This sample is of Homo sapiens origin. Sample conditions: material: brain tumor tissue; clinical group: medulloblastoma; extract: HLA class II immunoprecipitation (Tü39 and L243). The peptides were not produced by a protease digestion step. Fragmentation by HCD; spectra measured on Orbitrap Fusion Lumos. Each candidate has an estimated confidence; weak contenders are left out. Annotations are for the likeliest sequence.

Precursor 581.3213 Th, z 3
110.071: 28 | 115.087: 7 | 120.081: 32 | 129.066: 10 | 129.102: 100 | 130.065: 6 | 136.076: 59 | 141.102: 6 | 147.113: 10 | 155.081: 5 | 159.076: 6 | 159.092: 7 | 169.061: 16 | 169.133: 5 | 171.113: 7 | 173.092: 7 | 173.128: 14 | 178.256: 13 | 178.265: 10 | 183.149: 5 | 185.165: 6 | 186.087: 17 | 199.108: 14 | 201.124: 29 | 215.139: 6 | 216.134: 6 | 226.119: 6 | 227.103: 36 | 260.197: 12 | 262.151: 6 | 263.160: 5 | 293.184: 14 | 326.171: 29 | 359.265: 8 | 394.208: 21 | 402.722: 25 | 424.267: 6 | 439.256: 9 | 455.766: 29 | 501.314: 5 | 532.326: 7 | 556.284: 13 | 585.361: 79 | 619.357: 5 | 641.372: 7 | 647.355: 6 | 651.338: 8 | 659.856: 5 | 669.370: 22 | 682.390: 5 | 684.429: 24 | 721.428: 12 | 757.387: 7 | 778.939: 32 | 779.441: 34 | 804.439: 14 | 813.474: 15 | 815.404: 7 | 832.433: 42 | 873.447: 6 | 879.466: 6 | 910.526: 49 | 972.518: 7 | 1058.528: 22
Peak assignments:
129.102: y1-H2O
136.076: immonium Y
147.113: y1
169.061: b2-NH3
186.087: b2
199.108: int. PE-CO
227.103: int. PE
260.197: y2
293.184: y5++
326.171: int. PEV
359.265: y3
439.256: int. PEVL
455.766: y8++
532.326: int. VRLY
556.284: b5
585.361: y5
641.372: a6
651.338: int. PEVPEV
669.370: b6
684.429: y6
721.428: y12++
778.939: y13++
779.441: y13++ 13C
804.439: a7
813.474: y7
815.404: b7-NH3
832.433: b7
910.526: y8
1058.528: b9
Best match: GQDVRLYPEVPEVLK (prob. 0.99)
Elemental formula: C79H128N20O24; Calculated monoisotopic mass: 1740.9410 Da; Error: +0.6 ppm; Explained intensity: 69%; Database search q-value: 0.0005; Protein: Magnesium-dependent phosphatase 1 (MDP1, Q86V88); Taxon: Homo sapiens; Observed mass: 1740.942 Da